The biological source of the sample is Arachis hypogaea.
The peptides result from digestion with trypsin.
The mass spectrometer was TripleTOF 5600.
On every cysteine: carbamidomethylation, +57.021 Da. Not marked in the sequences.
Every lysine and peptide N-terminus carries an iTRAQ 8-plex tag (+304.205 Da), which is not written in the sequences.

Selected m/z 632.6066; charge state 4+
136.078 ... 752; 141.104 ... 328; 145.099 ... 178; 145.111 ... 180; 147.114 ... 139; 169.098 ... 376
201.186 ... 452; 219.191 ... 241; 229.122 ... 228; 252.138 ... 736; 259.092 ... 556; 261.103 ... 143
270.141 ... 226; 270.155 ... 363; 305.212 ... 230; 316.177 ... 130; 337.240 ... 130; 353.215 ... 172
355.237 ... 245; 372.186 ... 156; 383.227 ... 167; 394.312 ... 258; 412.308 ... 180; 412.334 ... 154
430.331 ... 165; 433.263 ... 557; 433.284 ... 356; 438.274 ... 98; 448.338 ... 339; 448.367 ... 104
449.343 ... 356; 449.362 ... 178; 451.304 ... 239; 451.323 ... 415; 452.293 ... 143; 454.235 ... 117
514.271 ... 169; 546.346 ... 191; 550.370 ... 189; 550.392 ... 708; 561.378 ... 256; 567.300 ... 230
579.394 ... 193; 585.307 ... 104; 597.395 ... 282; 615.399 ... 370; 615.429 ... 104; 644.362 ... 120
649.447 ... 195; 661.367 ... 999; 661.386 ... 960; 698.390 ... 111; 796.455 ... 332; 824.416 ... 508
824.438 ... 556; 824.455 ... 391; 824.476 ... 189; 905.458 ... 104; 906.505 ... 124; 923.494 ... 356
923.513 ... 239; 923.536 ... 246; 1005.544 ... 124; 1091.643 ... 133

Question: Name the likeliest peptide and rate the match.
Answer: QLDYVPATIMALEEVVK (99%)

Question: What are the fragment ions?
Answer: 661.386 is b3, 136.078 is Imm-Y, 550.392 is y2, 433.263 is b1, 824.438 is b4, 451.323 is y1, 923.513 is b5, 305.212 is whole tag, 270.141 is int(PAT), 649.447 is y3, 546.346 is b2, 383.227 is int(PATI), 1091.643 is y7, 906.505 is b5-NH3, 644.362 is b3-NH3